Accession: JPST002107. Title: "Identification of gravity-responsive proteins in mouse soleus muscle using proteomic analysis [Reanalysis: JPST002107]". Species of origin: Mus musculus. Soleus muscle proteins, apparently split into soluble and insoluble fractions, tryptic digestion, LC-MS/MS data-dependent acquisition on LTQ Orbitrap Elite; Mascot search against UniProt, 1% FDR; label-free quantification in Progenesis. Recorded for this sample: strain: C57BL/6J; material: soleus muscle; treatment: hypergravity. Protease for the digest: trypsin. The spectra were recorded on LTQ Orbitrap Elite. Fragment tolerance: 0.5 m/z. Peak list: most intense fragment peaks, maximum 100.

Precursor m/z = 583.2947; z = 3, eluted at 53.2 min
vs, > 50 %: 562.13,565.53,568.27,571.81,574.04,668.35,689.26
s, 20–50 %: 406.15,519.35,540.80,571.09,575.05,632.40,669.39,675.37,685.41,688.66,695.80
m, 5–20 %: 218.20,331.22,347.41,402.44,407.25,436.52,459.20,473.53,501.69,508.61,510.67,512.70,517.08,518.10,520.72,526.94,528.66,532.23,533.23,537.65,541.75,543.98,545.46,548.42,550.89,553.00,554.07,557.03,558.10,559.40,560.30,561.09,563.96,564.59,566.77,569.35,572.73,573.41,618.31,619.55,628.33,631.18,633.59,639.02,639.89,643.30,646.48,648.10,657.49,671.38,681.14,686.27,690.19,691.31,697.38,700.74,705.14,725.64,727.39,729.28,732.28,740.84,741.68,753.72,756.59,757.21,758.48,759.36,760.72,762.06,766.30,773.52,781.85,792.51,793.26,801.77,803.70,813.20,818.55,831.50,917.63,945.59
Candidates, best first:
#1 K[Carbamidomethyl]ALSSMGANYSSYLAK (0.50)
#2 [Carbamidomethyl]-KALSSMGANYSSYLAK (0.30)
Too few site-determining ions to place the modification firmly.
Ions assigned (best match):
218.20	y2
331.22	y3
402.44	b8(2+)
459.20	b9(2+)
473.53	y8(2+)
508.61	y9(2+)
540.80	b10(2+)
646.48	y12(2+)
668.35	y6
669.39	y6 M+1
675.37	b6
732.28	b7
781.85	y15(2+)
831.50	y7
945.59	y8